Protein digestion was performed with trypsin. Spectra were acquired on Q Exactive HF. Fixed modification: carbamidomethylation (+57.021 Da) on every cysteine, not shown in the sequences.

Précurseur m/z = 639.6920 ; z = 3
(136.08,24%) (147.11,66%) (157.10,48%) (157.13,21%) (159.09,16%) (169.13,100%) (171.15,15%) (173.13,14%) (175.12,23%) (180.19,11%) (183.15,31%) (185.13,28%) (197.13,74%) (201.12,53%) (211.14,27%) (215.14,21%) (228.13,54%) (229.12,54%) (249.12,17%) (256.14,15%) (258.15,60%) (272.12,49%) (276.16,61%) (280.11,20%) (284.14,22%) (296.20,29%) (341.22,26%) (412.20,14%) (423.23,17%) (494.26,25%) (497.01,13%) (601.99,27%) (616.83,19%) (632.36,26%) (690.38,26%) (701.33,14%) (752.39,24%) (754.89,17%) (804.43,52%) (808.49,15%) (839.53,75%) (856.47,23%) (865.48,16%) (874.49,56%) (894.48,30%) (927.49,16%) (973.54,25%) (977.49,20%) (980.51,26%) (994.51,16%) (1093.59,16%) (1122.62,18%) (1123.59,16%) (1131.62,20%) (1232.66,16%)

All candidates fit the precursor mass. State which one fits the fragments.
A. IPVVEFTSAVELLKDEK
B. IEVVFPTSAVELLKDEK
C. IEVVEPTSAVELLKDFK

The answer is A, IPVVEFTSAVELLKDEK.

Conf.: firm, 99%
Ion assignments: 147.11 = y1; 183.15 = a2; 211.14 = b2; 258.15 = y2-H2O; 276.16 = y2; 296.20 = internal PVV; 601.99 = y16+++; 616.83 = y11++; 632.36 = y5; 690.38 = y12++; 754.89 = y13++; 804.43 = y14++; 856.47 = y7-H2O; 874.49 = y7; 973.54 = y8; 1131.62 = y10; 1232.66 = y11